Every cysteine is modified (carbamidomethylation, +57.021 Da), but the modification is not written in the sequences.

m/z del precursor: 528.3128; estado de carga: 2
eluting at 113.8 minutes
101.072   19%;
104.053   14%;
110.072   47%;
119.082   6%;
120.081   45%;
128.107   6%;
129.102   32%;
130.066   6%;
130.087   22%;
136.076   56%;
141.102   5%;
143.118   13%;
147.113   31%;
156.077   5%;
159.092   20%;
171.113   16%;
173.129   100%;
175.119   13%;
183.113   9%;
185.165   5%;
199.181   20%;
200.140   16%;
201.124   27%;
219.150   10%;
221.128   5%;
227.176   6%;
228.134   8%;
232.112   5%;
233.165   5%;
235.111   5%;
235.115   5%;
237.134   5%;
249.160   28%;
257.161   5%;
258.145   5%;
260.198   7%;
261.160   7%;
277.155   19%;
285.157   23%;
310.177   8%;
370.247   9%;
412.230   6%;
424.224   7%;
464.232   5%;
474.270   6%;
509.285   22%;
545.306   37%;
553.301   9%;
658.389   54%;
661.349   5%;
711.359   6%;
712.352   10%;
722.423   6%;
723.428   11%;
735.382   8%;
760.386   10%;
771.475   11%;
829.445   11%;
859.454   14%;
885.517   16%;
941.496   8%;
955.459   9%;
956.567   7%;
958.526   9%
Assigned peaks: y1 +R = 175.119; y4 +EVA = 474.270; y5 +A = 545.306; y6 +I = 658.389; y7 +I = 771.475; y8 +N = 885.517; b2 +VA = 171.113; b3 +N = 285.157; a2 = 143.118; a3 = 257.161
Top candidate: VANIIAEVAR [fairly confident, 95%] or IGNILAEGLR [doubtful, 5%]
Elemental formula: C46H82N14O14
Monoisotopic mass: 1054.6135 Da
Intensity explained: 20%
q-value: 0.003
Residues whose order the peaks leave open: V1-A2, E7-A9

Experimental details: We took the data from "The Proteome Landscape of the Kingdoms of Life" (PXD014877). The protease used was trypsin. Setup: Q Exactive, HCD.